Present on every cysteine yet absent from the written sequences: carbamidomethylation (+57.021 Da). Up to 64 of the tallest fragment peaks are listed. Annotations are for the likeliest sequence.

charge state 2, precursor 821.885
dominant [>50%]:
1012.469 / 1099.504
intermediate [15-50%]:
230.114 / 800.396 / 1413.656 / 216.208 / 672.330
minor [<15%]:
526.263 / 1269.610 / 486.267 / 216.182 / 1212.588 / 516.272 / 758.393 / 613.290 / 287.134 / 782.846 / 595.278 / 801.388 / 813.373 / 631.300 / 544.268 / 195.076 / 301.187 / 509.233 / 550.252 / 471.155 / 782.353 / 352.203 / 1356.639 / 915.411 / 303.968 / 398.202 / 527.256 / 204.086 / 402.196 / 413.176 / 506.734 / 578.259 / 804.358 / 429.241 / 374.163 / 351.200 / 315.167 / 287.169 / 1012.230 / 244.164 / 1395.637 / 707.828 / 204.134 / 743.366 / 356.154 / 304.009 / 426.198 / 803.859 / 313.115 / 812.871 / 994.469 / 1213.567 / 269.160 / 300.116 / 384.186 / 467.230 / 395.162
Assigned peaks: 244.16 -> y2 | 301.19 -> y3 | 429.24 -> y4 | 486.27 -> y5 | 672.33 -> y7 | 743.37 -> y8 | 800.40 -> y9 | 915.41 -> y10 | 1012.47 -> y11 | 506.73 -> y11^2 | 1099.50 -> y12 | 550.25 -> y12^2 | 1212.59 -> y13 | 1269.61 -> y14 | 1356.64 -> y15 | 1413.66 -> y16 | 230.11 -> b2 | 287.13 -> b3 | 374.16 -> b4 | 544.27 -> b6 | 631.30 -> b7 | 994.47 -> y11-18 | 1395.64 -> y16-18 | 356.15 -> b4-18 | 413.18 -> b5-18 | 526.26 -> b6-18 | 527.26 -> b6-17 | 613.29 -> b7-18 | 516.27 -> a6 | 812.87 -> precursor-18^2 | 813.37 -> precursor-17^2 | 300.12 -> int. SPN(+0.98) | 315.17 -> int. GSGL
Ranking:
1) TQGSGLSPN(+0.98)GAGEGQGPK (confidence 0.99)
PTMs: deamidation on N9
Formula: C66H107N21O28
Calculated monoisotopic mass: 1641.7594 Da
Matched intensity: 71%
Cleavages seen: 14 of 17
Species: Bos taurus

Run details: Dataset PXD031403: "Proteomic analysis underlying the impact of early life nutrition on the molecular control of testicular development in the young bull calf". Sample: Bos taurus. The sample: material: testes parenchyma. The digestion used trypsin. Acquisition: HCD on Q Exactive.